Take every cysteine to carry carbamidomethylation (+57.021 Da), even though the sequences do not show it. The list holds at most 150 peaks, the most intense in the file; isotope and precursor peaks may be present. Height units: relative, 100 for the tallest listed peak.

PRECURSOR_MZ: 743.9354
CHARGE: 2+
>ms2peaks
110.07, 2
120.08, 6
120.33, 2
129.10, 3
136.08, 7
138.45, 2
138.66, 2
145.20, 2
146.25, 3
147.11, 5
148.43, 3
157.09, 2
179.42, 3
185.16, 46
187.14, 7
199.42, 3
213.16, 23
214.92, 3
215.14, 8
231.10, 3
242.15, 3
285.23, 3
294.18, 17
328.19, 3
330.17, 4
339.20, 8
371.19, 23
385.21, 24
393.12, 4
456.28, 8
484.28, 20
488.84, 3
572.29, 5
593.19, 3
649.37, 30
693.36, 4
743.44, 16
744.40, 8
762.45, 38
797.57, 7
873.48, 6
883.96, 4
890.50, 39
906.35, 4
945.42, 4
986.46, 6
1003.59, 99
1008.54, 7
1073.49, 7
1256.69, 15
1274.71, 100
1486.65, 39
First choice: VIS[+27.9949]GVLQLGNIAFK (fairly confident)
PTMs: formylation on S3 | Chemical formula: C69H115N17O19 | Theoretical neutral mass: 1485.8555 Da | Mass error: +0.5 ppm | Share of listed intensity explained: 70% | Backbone bonds with an ion: 9 of 13 | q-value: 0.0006 | Precursor neutral mass: 1485.856 Da
Peak assignments:
y1: 147.11
y2: 294.18
y6: 649.37
y7: 762.45
y8: 890.50
y9: 1003.59
y12: 1274.71
b2: 213.16
b3: 328.19
b4: 385.21
b5: 484.28
y1-H2O: 129.10
y8-NH3: 873.48
y12-H2O: 1256.69
a2: 185.16
a5: 456.28
int(LQ): 242.15
imm(F): 120.08

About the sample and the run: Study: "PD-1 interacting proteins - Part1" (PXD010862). The sample originates from Mus musculus. Short-term expanded CD4+ T cells were lysed in n-dodecyl-β-maltoside buffer. Affinity purification was on Strep-Tactin beads with D-biotin elution, then tryptic digestion. Analysis was on an Orbitrap Fusion Lumos using DDA HCD for the spectral library and SWATH-MS for quantification. Sample conditions: material: CD4+ effector T cells; extract: Strep-Tactin affinity purification of PD-1 complexes. Protease used: trypsin. Instrument for these spectra: Orbitrap Fusion Lumos. Processing: isotope clusters collapsed and converted to charge 1; other peaks left as measured.